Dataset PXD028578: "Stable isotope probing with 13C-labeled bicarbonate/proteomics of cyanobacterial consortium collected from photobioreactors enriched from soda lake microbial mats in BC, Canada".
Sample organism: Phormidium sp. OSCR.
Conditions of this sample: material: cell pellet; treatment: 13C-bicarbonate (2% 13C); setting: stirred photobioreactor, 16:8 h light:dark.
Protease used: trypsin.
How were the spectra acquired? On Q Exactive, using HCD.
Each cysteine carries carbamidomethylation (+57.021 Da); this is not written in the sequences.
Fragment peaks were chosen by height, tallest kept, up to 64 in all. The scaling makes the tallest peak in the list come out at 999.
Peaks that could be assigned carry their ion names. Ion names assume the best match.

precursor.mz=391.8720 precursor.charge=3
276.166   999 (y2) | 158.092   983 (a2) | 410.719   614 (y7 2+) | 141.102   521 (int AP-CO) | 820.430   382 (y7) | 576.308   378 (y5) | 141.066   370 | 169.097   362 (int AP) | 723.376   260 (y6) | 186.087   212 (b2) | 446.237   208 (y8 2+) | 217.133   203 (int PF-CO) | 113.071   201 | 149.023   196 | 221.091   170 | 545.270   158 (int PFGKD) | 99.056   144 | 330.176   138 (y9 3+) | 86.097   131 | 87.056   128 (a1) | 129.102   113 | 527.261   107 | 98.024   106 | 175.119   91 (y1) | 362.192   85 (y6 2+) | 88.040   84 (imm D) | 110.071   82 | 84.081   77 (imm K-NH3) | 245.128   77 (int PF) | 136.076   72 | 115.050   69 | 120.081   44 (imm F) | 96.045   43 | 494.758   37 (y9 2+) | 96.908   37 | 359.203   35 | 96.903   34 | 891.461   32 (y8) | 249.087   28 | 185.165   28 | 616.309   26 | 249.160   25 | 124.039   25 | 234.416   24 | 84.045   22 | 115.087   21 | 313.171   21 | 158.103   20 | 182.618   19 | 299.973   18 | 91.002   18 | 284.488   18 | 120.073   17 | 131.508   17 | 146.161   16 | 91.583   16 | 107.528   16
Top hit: NAPAPFGKDTR
Reliability: 99%
PTMs: none; Precursor error: +0.3 ppm; Intensity explained: 72%; Measured neutral mass: 1172.594 Da; Order taken from the database: N1-A2, G7-D9